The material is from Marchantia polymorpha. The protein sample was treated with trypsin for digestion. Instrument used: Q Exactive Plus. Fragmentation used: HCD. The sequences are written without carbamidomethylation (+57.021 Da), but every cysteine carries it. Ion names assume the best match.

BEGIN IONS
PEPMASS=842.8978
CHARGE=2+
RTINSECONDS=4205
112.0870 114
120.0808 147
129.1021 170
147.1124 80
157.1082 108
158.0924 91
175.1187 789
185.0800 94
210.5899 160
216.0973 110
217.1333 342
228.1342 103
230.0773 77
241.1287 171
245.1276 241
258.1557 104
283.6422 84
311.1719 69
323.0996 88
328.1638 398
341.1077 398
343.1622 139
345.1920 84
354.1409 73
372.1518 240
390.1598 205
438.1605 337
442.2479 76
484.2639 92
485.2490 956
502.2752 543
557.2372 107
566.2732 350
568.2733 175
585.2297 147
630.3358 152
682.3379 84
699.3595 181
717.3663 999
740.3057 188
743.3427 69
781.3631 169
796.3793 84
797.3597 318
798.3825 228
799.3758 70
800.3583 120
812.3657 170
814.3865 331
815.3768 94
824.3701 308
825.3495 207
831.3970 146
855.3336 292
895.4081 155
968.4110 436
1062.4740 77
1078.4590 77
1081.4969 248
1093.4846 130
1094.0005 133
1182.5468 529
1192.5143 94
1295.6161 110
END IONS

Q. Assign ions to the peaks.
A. 717.3663: b(7) | 1182.5468: y(11) | 968.4110: y(9) | 855.3336: y(8) | 1081.4969: y(10) | 372.1518: b(4)-H2O | 390.1598: b(4) | 740.3057: y(7) | 699.3595: b(7)-H2O | 129.1021: y(1)-H2O | 1295.6161: y(12) | 147.1124: y(1) | 799.3758: y(15)^2+

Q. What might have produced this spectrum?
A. SSNTLTIIDSGCGMTK
Estimated confidence: 0.99

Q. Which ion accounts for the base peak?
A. The peak at m/z 717.3663 is the ion b(7), which here means the first 7 residues (SSNTLTI), charge 1+.

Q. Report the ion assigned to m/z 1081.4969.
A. What appears at m/z 1081.4969 is y(10), namely the last 10 residues (IIDSGCGMTK), charge 1+.

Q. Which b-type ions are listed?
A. b4 and b7.

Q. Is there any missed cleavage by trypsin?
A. None present.